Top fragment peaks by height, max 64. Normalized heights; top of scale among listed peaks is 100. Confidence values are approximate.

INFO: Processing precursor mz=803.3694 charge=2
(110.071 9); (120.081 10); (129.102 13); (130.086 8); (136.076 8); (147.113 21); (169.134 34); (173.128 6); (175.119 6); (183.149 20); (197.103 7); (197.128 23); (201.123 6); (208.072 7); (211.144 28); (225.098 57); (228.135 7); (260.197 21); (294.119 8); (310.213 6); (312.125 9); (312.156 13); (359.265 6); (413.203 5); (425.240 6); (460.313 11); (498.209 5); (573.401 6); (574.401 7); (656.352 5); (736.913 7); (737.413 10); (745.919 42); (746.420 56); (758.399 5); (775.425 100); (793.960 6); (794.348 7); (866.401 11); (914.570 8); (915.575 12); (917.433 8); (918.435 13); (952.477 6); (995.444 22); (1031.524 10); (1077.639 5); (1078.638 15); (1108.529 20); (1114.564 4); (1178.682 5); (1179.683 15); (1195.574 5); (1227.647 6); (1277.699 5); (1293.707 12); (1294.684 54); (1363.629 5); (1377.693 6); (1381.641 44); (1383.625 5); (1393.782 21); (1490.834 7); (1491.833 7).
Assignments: 110.071: imm(H); 175.119: y1; 197.103: a2; 225.098: b2; 294.119: b3-H2O; 498.209: b4; 866.401: y7; 995.444: y8; 1108.529: y9; 1363.629: y11-H2O; 1381.641: y11
Candidate: SHSWLESC(mmts)IVGWR (firm)
PTMs: methylthio (MMTS) blocking on C8; Chemical formula: C71H104N20O19S2; Theoretical neutral mass: 1604.7228 Da; Bonds covered: 5 of 12; Protein: Mannose-1-phosphate guanylyltransferase catalytic subunit beta (Gmppb, A6I329); Precursor neutral mass: 1604.724 Da

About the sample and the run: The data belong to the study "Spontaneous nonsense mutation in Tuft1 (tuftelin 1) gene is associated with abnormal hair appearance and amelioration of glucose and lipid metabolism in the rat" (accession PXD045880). The origin of the sample is Rattus norvegicus. The sample: strain: BXH6 recombinant inbred; material: liver; genotype: wild type. Proteins were subjected to digestion with trypsin. Spectra were recorded on Orbitrap Exploris 480 using HCD fragmentation.